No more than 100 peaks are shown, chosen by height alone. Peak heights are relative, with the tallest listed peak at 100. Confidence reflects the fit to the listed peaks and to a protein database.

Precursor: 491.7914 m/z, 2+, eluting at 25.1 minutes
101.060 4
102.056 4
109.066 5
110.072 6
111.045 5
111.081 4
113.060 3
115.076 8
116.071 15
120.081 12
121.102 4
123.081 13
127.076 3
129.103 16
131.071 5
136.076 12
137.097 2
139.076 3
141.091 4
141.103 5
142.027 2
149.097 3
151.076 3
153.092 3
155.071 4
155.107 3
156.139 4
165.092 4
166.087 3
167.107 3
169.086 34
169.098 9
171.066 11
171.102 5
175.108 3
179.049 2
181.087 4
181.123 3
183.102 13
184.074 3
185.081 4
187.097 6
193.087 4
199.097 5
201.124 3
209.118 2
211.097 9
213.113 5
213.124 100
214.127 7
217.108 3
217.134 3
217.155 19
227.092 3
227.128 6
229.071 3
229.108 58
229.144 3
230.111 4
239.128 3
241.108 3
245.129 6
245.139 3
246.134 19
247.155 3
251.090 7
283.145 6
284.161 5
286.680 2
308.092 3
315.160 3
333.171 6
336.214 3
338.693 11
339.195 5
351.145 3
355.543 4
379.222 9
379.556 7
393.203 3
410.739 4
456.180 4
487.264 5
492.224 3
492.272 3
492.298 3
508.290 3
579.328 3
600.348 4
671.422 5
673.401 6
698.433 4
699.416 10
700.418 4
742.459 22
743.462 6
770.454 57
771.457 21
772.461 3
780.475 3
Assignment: TTQRIVAPP [high]
Formula: C43H75N13O13
Calculated mass: 981.5607 Da
Bond coverage: 6 of 8
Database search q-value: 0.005
From protein: Dihydropyrimidinase-related protein 2 (Dpysl2, O08553)
Location: 554-562
Taxon: Mus musculus
Precursor neutral mass: 981.568 Da
Assignments:
m/z 116.071: y1
m/z 175.108: a2
m/z 213.124: y2
m/z 214.127: y2 M+1
m/z 284.161: y3
m/z 487.264: b4
m/z 600.348: b5
m/z 671.422: a6
m/z 699.416: b6
m/z 700.418: b6 M+1
m/z 742.459: a7
m/z 743.462: a7 M+1
m/z 770.454: b7
m/z 771.457: b7 M+1
m/z 772.461: b7 M+2
m/z 780.475: y7

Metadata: Material from Mus musculus was analysed. The sample: material: brain; strain: C57BL/KS; genotype: Lepr db/+; health: lean control; time: age 15 weeks. No protease was used to prepare these peptides. Note that fragmentation was by HCD.